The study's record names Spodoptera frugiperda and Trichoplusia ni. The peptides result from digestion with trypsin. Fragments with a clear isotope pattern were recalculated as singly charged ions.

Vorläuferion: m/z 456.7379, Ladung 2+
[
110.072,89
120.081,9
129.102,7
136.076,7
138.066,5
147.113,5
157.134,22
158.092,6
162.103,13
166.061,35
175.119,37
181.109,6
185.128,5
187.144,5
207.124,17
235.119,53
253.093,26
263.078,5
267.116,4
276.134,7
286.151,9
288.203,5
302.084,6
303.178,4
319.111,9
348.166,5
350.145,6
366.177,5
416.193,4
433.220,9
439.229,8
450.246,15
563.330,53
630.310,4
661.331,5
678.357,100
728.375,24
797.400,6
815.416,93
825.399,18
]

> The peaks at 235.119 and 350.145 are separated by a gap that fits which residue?
That is a gap of 115.026, so it matches aspartate (D) (residue mass 115.027).

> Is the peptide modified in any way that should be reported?
No modifications to list.

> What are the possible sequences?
{"PHDIFQR": 0.99}

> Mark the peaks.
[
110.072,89 Imm-H
120.081,9 Imm-F
129.102,7 unassigned
136.076,7 unassigned
138.066,5 unassigned
147.113,5 unassigned
157.134,22 unassigned
158.092,6 y1-NH3
162.103,13 unassigned
166.061,35 unassigned
175.119,37 y1
181.109,6 unassigned
185.128,5 unassigned
187.144,5 unassigned
207.124,17 a2
235.119,53 b2
253.093,26 internal HD
263.078,5 unassigned
267.116,4 unassigned
276.134,7 internal FQ
286.151,9 y2-NH3
288.203,5 unassigned
302.084,6 unassigned
303.178,4 y2
319.111,9 unassigned
348.166,5 unassigned
350.145,6 b3
366.177,5 internal HDI
416.193,4 unassigned
433.220,9 y3-NH3
439.229,8 unassigned
450.246,15 y3
563.330,53 y4
630.310,4 unassigned
661.331,5 y5-NH3
678.357,100 y5
728.375,24 unassigned
797.400,6 y6-H2O
815.416,93 y6
825.399,18 unassigned
]